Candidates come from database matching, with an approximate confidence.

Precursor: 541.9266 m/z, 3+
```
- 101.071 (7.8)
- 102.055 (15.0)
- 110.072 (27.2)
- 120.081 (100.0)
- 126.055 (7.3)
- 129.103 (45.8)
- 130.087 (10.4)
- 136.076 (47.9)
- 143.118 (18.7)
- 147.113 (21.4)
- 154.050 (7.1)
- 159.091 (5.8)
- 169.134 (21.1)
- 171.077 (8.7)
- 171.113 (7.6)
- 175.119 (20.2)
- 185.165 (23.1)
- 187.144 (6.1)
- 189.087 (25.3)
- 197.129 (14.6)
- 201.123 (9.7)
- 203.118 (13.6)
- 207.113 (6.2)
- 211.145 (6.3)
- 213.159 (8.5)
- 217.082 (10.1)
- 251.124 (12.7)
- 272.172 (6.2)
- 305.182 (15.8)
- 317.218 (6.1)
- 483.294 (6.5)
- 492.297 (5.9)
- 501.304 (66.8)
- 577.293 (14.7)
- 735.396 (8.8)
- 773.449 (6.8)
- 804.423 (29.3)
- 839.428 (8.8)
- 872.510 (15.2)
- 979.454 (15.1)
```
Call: SEDTHATFSFPVGTK
Reliability: 0.90
Mods: none; Elemental formula: C72H106N18O25; Precursor mass error: +0.2 ppm; Intensity explained: 53%; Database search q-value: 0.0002; Protein: RanBD1 domain-containing protein (Tb10.6k15.1890, Q38AA7); Location: 287-301; Organism: Trypanosoma brucei; Measured neutral mass: 1622.758 Da
Assigned peaks: immonium E = 102.055; immonium H = 110.072; immonium F = 120.081; y1-H2O+ = 129.103; y1-NH3+ = 130.087; y1+ = 147.113; PV-CO internal = 169.134; a2+ = 189.087; PV internal = 197.129; b2+ = 217.082; y3+ = 305.182; y5-H2O+ = 483.294; y5+ = 501.304

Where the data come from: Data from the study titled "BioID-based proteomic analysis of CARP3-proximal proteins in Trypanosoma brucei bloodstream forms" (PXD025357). The biological source of the sample is Trypanosoma brucei. The sample: material: cells; time: bloodstream form. Protein digestion was performed with trypsin. Analysis was carried out on Q Exactive. The software merged each recognised isotope cluster into one peak at charge 1.